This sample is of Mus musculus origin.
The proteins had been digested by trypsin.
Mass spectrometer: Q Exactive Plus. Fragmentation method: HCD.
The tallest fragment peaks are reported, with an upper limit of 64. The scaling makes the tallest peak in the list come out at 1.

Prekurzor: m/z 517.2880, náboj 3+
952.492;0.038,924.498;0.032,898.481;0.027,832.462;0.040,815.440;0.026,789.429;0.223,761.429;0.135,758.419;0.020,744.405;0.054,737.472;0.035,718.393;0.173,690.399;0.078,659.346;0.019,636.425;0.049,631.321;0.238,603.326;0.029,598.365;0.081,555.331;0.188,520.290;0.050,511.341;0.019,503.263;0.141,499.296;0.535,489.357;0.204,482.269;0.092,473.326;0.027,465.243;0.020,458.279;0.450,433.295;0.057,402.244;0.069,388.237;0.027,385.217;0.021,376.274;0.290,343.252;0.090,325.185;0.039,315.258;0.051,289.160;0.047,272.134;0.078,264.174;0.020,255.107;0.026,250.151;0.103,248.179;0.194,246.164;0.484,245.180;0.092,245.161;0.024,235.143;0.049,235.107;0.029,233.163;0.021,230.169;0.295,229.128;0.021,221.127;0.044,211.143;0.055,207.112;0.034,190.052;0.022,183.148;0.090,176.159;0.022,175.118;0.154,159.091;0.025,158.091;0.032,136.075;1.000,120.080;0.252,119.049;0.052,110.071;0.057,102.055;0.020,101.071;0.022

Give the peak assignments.
y1 = 175.12, y2 = 289.16, y3 = 402.24, y4 = 499.30, y4 2+ = 250.15, y5 = 598.37, y6 = 761.43, y7 = 832.46, b1 = 343.25, b2 = 458.28, b3 = 555.33, b4 = 718.39, b5 = 789.43, b6 = 952.49, y1-NH3 = 158.09, y2-NH3 = 272.13, y3-NH3 = 385.22, y4-NH3 = 482.27, y6-NH3 = 744.41, y7-NH3 = 815.44, a1 = 315.26, a4 = 690.40, a6 = 924.50, int. PL-CO = 183.15, int. YA-CO = 207.11, int. PL = 211.14, int. YA = 235.11, int. PLN = 325.19, imm Y = 136.08, whole tag = 230.17

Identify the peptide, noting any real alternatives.
#1 [+229.1629]-LDPYAYVPLNR [very high, 99%]